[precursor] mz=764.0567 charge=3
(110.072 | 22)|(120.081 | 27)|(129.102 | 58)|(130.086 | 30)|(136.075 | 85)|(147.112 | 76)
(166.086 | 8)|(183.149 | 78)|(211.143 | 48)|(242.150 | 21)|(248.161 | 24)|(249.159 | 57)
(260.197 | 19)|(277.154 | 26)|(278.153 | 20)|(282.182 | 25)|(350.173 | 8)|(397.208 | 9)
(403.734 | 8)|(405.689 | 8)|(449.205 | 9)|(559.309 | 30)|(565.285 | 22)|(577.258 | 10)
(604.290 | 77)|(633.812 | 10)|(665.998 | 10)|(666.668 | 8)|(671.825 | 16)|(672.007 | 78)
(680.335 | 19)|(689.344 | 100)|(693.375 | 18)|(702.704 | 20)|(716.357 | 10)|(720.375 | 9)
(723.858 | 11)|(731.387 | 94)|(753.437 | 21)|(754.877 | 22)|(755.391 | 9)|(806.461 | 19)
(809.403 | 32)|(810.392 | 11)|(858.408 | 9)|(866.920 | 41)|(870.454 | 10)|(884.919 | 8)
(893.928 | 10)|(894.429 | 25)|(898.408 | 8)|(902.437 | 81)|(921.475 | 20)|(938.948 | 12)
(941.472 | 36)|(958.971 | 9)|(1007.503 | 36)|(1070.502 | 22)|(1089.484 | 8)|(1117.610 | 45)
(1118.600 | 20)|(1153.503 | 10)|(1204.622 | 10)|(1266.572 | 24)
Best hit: LYPIAN(deam)GNNQSPVDIKTSETK
Estimated confidence: 0.95
PTMs: deamidation on N6
Share of listed intensity explained: 49%
Protein: Carbonic anhydrase 1 (CA1, P00915)
Taxon: Homo sapiens
Observed mass: 2289.148 Da
Order taken from the database: L1-Y2, G7-Q10, P12-V13, T17-E19
Peak identities:
147.112,y1
248.161,y2
565.285,y5
693.375,y6
806.461,y7
403.734,y7²⁺
921.475,y8
1117.610,y10
559.309,y10²⁺
1204.622,y11
809.403,y15²⁺
866.920,y16²⁺
902.437,y17²⁺
958.971,y18²⁺
1007.503,y19²⁺
672.007,y19³⁺
277.154,b2
129.102,y1-H2O
130.086,y1-NH3
858.408,y16-NH3²⁺
893.928,y17-NH3²⁺
249.159,a2
282.182,internal-PIA
397.208,internal-PIAN(deam)
136.075,imm Y

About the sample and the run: The sample comes from Homo sapiens. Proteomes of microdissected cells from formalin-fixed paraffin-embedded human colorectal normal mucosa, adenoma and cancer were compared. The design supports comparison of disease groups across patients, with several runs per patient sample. Sample conditions: material: colorectal tissue, microdissected cells (FFPE); clinical group: normal mucosa. Protein digestion was performed with trypsin. Fragmentation type: HCD.